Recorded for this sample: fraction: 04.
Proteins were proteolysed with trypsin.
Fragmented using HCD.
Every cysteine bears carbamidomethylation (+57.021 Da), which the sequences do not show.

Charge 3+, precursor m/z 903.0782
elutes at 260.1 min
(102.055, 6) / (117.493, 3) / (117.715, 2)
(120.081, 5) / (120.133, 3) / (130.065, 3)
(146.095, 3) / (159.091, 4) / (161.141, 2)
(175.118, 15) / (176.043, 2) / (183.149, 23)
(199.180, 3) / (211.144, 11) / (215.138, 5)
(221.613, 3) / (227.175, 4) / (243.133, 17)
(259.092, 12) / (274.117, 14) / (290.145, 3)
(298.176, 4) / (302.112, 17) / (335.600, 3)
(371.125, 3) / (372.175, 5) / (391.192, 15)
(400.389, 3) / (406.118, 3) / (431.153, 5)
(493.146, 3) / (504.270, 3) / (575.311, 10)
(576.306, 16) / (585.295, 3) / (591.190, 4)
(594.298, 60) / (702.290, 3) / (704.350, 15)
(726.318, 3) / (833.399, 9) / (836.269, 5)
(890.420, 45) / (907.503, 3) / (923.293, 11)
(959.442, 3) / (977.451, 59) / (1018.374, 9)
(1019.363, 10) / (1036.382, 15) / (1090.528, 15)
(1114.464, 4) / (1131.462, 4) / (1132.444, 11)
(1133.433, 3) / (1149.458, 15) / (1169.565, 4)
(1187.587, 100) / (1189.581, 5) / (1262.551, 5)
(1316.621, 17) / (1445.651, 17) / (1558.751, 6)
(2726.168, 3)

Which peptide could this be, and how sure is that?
{"DWECMNSLLLEEPLSGEEALTDR": "firm, 99%"}

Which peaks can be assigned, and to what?
1187.59 [y_11], 594.30 [y_11++], 977.45 [y_9], 890.42 [y_8], 183.15 [PL-CO internal], 243.13 [LE internal], 302.11 [b_2], 1445.65 [y_13], 1316.62 [y_12], 1036.38 [b_8], 175.12 [y_1], 1090.53 [y_10], 704.35 [y_6], 1149.46 [b_9], 391.19 [y_3], 274.12 [a_2], 259.09 [EE internal], 1132.44 [b_9-NH3], 211.14 [PL internal], 923.29 [b_7], 575.31 [y_5], 1019.36 [b_8-NH3], 833.40 [y_7], 1018.37 [b_8-H2O], 102.06 [imm E], 1558.75 [y_14], 372.18 [LEE internal], 215.14 [LT internal], 431.15 [b_3], 836.27 [b_6], 1262.55 [b_10], 227.18 [LL internal], 298.18 [PLS internal], 159.09 [imm W], 591.19 [b_4], 1169.57 [y_11-H2O], 1131.46 [b_9-H2O], 585.30 [y_11-H2O++], 504.27 [y_4], 959.44 [y_9-H2O], 406.12 [CMN internal], 290.15 [y_2], 199.18 [LL-CO internal]